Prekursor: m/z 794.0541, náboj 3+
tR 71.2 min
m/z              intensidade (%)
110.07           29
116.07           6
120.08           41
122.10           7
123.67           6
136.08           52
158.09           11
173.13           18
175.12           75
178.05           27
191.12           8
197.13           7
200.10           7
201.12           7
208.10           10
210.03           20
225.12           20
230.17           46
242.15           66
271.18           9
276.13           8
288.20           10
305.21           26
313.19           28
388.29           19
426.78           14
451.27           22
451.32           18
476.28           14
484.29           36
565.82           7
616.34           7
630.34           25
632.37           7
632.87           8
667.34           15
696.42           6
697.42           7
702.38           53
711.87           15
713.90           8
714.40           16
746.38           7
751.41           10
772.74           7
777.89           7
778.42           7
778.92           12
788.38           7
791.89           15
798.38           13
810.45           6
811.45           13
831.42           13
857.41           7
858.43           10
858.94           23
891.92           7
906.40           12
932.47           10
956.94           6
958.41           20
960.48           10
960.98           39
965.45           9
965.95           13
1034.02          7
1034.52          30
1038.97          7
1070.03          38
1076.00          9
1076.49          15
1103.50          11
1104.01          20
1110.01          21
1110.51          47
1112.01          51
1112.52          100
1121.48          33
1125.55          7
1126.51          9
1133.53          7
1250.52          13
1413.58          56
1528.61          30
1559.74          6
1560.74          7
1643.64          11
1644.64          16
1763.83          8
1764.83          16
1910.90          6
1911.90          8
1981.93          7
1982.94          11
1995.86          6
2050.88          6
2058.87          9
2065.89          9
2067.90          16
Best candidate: (tmtpro)-K(tmtpro)DDYEYC(cam)MSEYLR
Confidence: 0.99
Could also be: n/a
Elemental formula: C92[13C]14H160N20[15N]4O33S2 | Calculated mass: 2379.1372 Da | Precursor mass error: +1.4 ppm | Backbone bonds with an ion: 11 of 12 | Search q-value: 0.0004 | Source protein: Geranylgeranyl transferase type-2 subunit beta (Rabggtb, P53612) | Observed mass: 2379.140 Da
Fragment annotation:
175.12: y1
1413.58: y10
136.08: imm(Y)
484.29: b3++
1121.48: y8
1528.61: y11
305.21: intact tag
630.34: b5++
451.27: y3
958.41: y7
1644.64: y12 isotope
711.87: b6++
791.89: b7++
667.34: y5
426.78: b2++
1250.52: y9
798.38: y6
965.95: b10++ isotope
1643.64: y12
158.09: y1-NH3
288.20: y2
271.18: y2-NH3
965.45: b10++
857.41: b8++
891.92: b9-H2O++
565.82: b4++
788.38: precursor-NH3+++

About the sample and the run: The study covers Acyrthosiphon pisum and Mus musculus. Conditions of this sample: material: tissue membrane protein fraction (pooled TMT mix of six tissues); tmt channels: kidney, heart, brain, liver, brown adipose tissue, white adipose tissue (2 replicates each), tissue mixture; extract: SDC-ACE enriched de-palmitoylated peptides; method: TMTpro labelling, high pH RP fractionation, Orbitrap Exploris 480, HCD; fraction: high pH fraction 04. Digestion protease: trypsin. Frag. method: HCD.